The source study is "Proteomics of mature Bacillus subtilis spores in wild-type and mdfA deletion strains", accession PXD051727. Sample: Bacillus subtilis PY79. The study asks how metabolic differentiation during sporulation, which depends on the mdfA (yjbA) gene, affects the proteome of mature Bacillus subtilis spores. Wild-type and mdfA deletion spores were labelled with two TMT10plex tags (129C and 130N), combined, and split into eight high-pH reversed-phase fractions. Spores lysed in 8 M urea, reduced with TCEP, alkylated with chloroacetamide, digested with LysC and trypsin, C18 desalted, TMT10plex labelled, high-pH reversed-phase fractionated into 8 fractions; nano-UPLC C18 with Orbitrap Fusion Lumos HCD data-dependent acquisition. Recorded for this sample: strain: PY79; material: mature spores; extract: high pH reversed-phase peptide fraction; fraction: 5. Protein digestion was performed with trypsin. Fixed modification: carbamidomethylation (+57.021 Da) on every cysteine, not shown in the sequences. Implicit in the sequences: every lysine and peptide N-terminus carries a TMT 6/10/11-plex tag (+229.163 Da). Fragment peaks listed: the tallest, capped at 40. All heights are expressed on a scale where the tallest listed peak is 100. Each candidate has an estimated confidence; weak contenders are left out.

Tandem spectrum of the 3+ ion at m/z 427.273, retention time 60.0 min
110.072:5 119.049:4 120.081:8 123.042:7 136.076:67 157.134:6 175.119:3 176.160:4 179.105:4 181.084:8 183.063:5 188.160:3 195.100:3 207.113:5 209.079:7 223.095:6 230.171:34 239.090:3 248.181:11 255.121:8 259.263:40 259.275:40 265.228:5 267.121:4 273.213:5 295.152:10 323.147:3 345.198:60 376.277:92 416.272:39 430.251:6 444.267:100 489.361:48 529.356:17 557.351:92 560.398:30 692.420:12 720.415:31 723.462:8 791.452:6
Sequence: DVIYAIK 99%
Formula: C55[13C]8H104N10[15N]2O15; Calculated mass: 1278.7953 Da; Bonds covered: 6 of 6; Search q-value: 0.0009; Protein: PhoH-like protein (phoH, P46343); Position in protein: 80-86; Protein's organism: Bacillus subtilis; Precursor neutral mass: 1278.797 Da; Order not fixed by the main ion series: none
Fragment ions:
110.072 5 n/a
119.049 4 n/a
120.081 8 n/a
123.042 7 n/a
136.076 67 Imm-Y
157.134 6 n/a
175.119 3 n/a
176.160 4 n/a
179.105 4 n/a
181.084 8 n/a
183.063 5 n/a
188.160 3 n/a
195.100 3 n/a
207.113 5 n/a
209.079 7 n/a
223.095 6 n/a
230.171 34 intact tag
239.090 3 n/a
248.181 11 n/a
255.121 8 n/a
259.263 40 n/a
259.275 40 n/a
265.228 5 n/a
267.121 4 n/a
273.213 5 n/a
295.152 10 n/a
323.147 3 n/a
345.198 60 b1
376.277 92 y1
416.272 39 a2
430.251 6 n/a
444.267 100 b2
489.361 48 y2
529.356 17 a3
557.351 92 b3
560.398 30 y3
692.420 12 a4
720.415 31 b4
723.462 8 y4
791.452 6 b5